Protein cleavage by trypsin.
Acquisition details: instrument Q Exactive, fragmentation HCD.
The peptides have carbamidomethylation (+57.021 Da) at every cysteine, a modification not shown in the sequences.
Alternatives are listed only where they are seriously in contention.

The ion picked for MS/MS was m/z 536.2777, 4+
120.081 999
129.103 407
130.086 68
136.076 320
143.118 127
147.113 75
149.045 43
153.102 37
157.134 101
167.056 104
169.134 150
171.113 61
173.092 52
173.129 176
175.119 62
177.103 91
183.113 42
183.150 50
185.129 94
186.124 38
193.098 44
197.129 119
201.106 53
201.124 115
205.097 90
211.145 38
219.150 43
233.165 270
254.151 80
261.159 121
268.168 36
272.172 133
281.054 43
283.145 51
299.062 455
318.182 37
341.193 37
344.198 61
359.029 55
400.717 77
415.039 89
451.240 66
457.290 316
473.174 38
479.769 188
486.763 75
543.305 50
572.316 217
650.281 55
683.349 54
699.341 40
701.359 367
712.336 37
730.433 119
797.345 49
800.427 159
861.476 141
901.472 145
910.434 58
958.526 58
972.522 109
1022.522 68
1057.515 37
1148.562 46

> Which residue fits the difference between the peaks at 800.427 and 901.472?
With a residue mass of 101.048, threonine (T) matches the gap of 101.045.

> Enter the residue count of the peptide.
Residues: 19.

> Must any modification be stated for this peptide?
Modified: yes (deamidation on N5).

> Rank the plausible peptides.
IFKEN[Deamidated]GYGFLATVEDGKPR (prob. 90%)

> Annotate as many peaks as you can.
ion	m/z
F immonium	120.081
Y immonium	136.076
y4+++	153.102
int LA-CO	157.134
int AT	173.092
int TV-CO	173.129
y1	175.119
int GF-CO	177.103
int TV-H2O	183.113
int LA	185.129
b3-H2O++	186.124
int TV	201.124
int GF	205.097
a2	233.165
b2	261.159
y2	272.172
int GFL	318.182
y7++	400.717
y8++	451.240
y4	457.290
y9++	486.763
y10++	543.305
y5	572.316
y6-H2O	683.349
y6	701.359
y7	800.427
y8	901.472
b8	910.434
y9	972.522
b9	1057.515

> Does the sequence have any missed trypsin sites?
1; cleavage was missed after K3.

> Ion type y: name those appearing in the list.
y1, y2, y4, y5, y6, y7, y8, y9 and y10.